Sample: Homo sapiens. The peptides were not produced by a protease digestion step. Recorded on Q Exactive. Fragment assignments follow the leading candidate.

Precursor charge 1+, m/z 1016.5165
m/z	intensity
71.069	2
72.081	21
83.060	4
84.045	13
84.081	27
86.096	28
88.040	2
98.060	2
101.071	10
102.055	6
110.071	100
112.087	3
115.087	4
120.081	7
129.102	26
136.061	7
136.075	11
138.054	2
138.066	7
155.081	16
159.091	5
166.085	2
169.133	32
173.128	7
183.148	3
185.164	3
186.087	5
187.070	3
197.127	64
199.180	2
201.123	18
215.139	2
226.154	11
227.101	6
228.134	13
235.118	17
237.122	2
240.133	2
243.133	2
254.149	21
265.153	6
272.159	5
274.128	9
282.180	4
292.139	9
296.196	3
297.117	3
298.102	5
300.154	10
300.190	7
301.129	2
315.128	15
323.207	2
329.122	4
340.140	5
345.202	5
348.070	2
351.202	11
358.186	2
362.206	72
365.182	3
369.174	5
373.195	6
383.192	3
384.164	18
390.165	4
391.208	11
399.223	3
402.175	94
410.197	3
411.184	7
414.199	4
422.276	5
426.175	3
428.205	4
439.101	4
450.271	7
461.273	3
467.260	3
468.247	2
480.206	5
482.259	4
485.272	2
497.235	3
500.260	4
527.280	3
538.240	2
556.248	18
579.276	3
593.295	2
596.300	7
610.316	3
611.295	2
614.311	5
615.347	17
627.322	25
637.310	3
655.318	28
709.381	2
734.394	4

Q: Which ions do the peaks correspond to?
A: 72.081: V immonium, 110.071: H immonium, 120.081: F immonium, 136.075: Y immonium, 166.085: y1, 237.122: a2, 254.149: internal PGV, 265.153: y2, 292.139: internal HPG, 296.196: internal VPV, 351.202: internal PGVP, 362.206: y3, 391.208: internal HPGV, 402.175: b3, 450.271: internal PGVPV, 461.273: y4, 538.240: b5-H2O, 556.248: b5, 615.347: y6, 627.322: a6, 637.310: b6-H2O, 655.318: b6

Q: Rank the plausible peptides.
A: TYHPGVPVF
Estimated confidence: 99%

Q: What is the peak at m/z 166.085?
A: Assignment for m/z 166.085: y1, i.e. the last residue (F), charge 1+.

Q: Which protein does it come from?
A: Cysteine and histidine-rich domain-containing protein 1 (CHORDC1, Q9UHD1), residues 25 to 33.

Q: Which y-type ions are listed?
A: y1, y2, y3, y4 and y6.

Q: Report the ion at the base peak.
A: The ion observed at m/z 110.071 is H immonium. It represents the immonium ion of histidine.